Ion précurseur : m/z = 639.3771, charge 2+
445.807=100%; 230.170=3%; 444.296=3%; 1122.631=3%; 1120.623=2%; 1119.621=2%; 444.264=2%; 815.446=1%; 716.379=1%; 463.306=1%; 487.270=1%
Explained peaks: whole tag = 230.170, y2 = 463.306, b3 = 487.270, b6 = 716.379, b7 = 815.446
Matches:
#1 [TMT6plex]-GAEASAVSK[TMT6plex], 0.90
Elemental formula: C49[13C]8H98N12[15N]2O18
Monoisotopic mass: 1276.7393 Da
Organism: Rattus norvegicus

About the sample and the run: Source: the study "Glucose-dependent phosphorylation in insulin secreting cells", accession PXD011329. Taxonomy: Rattus norvegicus. Conditions of this sample: strain: INS-1E; material: cell lysate; medium: Krebs-Ringer bicarbonate HEPES buffer; multiplexed conditions: high glucose 16.7 mM and low glucose 2.5 mM at 5, 30 and 60 min. Digestion of the proteins employed trypsin. The experiment used LTQ Orbitrap Elite as its mass spectrometer.